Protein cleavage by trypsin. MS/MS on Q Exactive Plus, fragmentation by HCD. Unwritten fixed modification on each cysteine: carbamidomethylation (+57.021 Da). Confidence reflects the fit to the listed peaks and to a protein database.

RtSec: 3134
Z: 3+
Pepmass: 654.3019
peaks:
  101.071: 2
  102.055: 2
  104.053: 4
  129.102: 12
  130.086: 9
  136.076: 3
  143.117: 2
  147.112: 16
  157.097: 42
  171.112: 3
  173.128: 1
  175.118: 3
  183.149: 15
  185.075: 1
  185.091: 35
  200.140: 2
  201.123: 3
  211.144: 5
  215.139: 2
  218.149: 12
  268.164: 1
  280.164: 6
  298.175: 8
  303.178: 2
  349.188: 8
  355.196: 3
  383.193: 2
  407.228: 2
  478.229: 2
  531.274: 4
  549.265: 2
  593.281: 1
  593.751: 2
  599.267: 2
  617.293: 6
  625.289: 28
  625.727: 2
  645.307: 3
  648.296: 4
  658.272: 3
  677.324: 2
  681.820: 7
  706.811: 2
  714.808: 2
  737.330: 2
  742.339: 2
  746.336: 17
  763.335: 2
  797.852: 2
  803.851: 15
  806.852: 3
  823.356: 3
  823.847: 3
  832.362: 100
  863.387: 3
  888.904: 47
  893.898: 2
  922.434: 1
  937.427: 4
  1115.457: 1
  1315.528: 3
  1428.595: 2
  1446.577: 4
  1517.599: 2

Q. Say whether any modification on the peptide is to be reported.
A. No reportable modification.

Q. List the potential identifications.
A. SPLGDEEGDRVEQAEMAK - 0.99

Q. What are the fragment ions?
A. y15^2 832.36; y16^2 888.90; a2 157.10; b2 185.09; y17^3 625.29; y13^2 746.34; y1 147.11; y14^2 803.85; internal PL-CO 183.15; y1-H2O 129.10; y2 218.15; y1-NH3 130.09; y3 349.19; b3 298.18; y12^2 681.82; b3-H2O 280.16; y11^2 617.29; internal PL 211.14; imm(M) 104.05; y9^2 531.27; precursor-H2O^3 648.30; y17^2 937.43; b15^2 806.85; y15-H2O^2 823.36; y15-NH3^2 823.85; internal LG 171.11; b4 355.20; y2-NH3 201.12; internal PLGD 383.19; y13-H2O^2 737.33; imm(E) 102.06; y6 677.32; b13^2 706.81; y2-H2O 200.14; b6 599.27; y5 549.27; b14^2 742.34; b15-H2O^2 797.85; internal LG-CO 143.12; imm(Q) 101.07; y4 478.23; internal PLG 268.16